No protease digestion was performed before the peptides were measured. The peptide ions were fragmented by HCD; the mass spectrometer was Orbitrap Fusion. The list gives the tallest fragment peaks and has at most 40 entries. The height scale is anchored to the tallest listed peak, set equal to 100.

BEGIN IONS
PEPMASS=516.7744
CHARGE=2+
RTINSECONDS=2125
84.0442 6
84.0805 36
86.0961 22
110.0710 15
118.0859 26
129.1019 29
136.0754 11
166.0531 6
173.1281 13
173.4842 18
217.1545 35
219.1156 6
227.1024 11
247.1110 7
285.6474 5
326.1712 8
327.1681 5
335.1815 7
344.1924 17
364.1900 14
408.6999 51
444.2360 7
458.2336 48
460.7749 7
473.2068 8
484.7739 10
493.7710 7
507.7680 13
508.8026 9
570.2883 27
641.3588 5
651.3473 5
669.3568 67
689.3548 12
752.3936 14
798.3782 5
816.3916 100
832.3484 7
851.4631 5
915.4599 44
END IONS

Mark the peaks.
- 118.0859: y1 +V
- 217.1545: y2 +V
- 364.1900: y3 +M[Oxidation]
- 689.3548: y6 +PEV
- 344.1924: b3 +KTN
- 570.2883: b5 +PE
- 285.6474: b5++
- 669.3568: b6 +V
- 335.1815: b6++
- 816.3916: b7 +M[Oxidation]
- 408.6999: b7++
- 915.4599: b8 +V
- 458.2336: b8++
- 327.1681: b3-NH3
- 651.3473: b6-H2O
- 752.3936: b7-CH4SO
- 798.3782: b7-H2O
- 851.4631: b8-CH4SO
- 641.3588: a6
- 484.7739: precursor-CH4SO++
- 507.7680: precursor-H2O++
- 219.1156: VM[Oxidation]-CO internal
- 227.1024: PE internal
- 247.1110: VM[Oxidation] internal
- 326.1712: PEV internal
- 473.2068: PEVM[Oxidation] internal
- 84.0442: Imm-E-H2O
- 84.0805: Imm-K-NH3

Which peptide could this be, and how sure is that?
KTNPEVM[Oxidation]VV, probability 99%

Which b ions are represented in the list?
b3, b5, b6, b7 and b8.